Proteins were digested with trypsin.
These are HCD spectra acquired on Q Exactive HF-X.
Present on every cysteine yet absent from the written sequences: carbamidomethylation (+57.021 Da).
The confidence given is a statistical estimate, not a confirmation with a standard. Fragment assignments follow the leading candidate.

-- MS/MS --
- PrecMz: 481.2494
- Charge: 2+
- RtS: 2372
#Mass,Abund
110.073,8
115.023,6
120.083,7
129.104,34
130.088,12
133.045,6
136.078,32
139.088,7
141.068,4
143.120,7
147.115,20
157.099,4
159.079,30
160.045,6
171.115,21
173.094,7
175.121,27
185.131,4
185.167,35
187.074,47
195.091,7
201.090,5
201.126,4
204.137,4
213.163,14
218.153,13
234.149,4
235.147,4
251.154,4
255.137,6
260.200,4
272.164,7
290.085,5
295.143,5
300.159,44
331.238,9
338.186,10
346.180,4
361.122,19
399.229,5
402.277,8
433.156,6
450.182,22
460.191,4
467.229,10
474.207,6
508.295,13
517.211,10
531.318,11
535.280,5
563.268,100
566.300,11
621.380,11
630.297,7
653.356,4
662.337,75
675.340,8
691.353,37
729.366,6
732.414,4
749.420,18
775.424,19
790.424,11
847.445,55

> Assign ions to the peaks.
y1+: 175.12
y3+: 450.18
y4+: 563.27
y5+: 662.34
y6+: 775.42
b2+: 187.07
b3+: 300.16
b4+: 399.23
y3-NH3+: 433.16
a2+: 159.08
a3+: 272.16
imm. C(cam): 133.05

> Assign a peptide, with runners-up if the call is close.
{"DALVICDR": "high, 98%"}

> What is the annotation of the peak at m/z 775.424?
The peak at m/z 775.424 is assigned to y6+, which represents the last 6 residues (LVICDR), charge 1+.

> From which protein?
Thymidylate kinase (tmk, A0AAW8R622, Carnobacterium divergens), residues 90 to 97.